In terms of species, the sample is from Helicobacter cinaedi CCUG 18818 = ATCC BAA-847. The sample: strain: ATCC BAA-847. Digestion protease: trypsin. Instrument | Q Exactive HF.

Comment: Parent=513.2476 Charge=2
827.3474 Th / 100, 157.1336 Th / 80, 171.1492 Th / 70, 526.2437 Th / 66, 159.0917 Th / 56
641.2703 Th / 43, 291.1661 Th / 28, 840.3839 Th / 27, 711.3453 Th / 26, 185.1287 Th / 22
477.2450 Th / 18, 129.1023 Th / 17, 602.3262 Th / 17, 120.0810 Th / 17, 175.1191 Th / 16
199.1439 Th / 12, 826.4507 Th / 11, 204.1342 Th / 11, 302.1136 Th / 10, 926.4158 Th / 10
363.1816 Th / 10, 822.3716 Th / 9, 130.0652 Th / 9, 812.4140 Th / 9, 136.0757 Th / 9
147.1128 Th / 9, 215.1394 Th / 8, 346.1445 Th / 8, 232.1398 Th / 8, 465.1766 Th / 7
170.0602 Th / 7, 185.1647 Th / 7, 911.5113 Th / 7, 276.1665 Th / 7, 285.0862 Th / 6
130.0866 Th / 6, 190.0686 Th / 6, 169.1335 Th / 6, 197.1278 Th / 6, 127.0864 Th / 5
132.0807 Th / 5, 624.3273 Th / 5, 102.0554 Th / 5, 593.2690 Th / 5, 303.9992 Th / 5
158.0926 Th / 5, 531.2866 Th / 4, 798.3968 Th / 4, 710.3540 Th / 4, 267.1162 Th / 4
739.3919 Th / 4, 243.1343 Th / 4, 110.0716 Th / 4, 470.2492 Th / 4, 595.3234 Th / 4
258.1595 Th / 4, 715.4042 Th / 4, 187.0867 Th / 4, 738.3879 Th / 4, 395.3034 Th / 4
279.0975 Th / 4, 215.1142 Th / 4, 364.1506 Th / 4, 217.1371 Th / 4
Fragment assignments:
175.1191 y1 +R
232.1398 y2 +G
363.1816 y3 +M
526.2437 y4 +Y
641.2703 y5 +D
827.3474 y6 +W
926.4158 y7 +V
199.1439 b2 +VV
158.0926 y1-NH3
215.1142 y2-NH3
171.1492 a2
279.0975 int. DY
302.1136 int. WD
465.1766 int. WDY
136.0757 Imm-Y
159.0917 Imm-W
Leading candidate: VVWDYMGR, 99%
Calculated mass: 1024.4800 Da
Mass error: +0.6 ppm
Intensity explained: 47%
Cleavages seen: 7 of 7
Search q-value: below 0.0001
Protein: Aspartate--tRNA(Asp/Asn) ligase (aspS, A0AAI8MMG7)
Residues: 399-406
Measured neutral mass: 1024.481 Da
Residues the ladder does not order: none
Likely interfering peptide: ALESFWSGK, charge 2, m/z 512.76; its peaks: y1 147.1128, b2 185.1287, y2 204.1342, y3 291.1661, y4 477.2450, y6 711.3453, y7 840.3839